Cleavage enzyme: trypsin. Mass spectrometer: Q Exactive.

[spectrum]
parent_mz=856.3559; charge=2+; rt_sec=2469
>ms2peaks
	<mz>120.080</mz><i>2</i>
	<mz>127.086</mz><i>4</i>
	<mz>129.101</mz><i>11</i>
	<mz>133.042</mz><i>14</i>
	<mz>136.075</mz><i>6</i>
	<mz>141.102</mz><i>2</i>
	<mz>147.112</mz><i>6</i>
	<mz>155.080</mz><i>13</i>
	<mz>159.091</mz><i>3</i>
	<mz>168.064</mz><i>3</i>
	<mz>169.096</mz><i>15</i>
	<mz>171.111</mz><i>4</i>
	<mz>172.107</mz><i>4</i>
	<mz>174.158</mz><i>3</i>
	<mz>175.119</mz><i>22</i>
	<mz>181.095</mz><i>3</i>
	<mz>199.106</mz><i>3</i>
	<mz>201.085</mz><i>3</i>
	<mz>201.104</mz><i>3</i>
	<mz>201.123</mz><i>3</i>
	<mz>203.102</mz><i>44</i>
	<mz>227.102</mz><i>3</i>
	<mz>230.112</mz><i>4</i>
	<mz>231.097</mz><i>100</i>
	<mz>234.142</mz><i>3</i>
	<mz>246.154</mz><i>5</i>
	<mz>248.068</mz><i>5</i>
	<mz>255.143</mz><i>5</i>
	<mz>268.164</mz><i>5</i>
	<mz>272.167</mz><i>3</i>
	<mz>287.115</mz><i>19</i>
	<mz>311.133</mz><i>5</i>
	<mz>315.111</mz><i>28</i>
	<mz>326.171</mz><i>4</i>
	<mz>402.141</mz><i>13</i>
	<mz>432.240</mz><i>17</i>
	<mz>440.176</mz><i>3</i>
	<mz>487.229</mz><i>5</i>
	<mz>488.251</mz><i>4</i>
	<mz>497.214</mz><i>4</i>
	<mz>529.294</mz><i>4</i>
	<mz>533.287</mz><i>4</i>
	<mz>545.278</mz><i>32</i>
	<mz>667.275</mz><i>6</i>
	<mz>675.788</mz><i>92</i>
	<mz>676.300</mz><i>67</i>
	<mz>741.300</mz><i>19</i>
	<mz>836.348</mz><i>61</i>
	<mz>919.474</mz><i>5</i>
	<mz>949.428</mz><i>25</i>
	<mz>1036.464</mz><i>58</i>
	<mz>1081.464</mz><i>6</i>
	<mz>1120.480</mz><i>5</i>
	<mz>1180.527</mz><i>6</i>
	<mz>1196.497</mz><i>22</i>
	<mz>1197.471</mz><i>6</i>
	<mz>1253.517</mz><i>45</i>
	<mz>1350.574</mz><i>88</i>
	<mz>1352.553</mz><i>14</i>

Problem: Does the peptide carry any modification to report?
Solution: Yes, this peptide carries carbamidomethylation on C6 and carbamidomethylation on C9.

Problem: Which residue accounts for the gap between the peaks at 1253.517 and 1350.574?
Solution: The observed gap, 97.057, agrees with the residue mass of proline (P), 97.053.

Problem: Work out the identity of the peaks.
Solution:
ion	m/z
internal PG-CO	127.086
immonium C(cam)	133.042
internal PG	155.080
y1	175.119
internal SL	201.123
a2	203.102
b2	231.097
y2	246.154
internal C[Carbamidomethyl]S	248.068
internal PGC[Carbamidomethyl]	315.111
internal PGC[Carbamidomethyl]S	402.141
y4	488.251
y5	545.278
y12-NH3^2	667.275
y12^2	675.788
y7	836.348
y8	949.428
y9	1036.464
y10	1196.497
y11	1253.517
y12	1350.574

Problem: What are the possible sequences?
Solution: TEMPGC[Carbamidomethyl]SLC[Carbamidomethyl]MGNQAR
Conf.: near certain, 99%

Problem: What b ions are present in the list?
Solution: b2.

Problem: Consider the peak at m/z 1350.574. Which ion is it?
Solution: Identity of m/z 1350.574: y12 - the last 12 residues (PGCSLCMGNQAR), charge 1+.

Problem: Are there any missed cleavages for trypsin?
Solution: Missed sites: 0.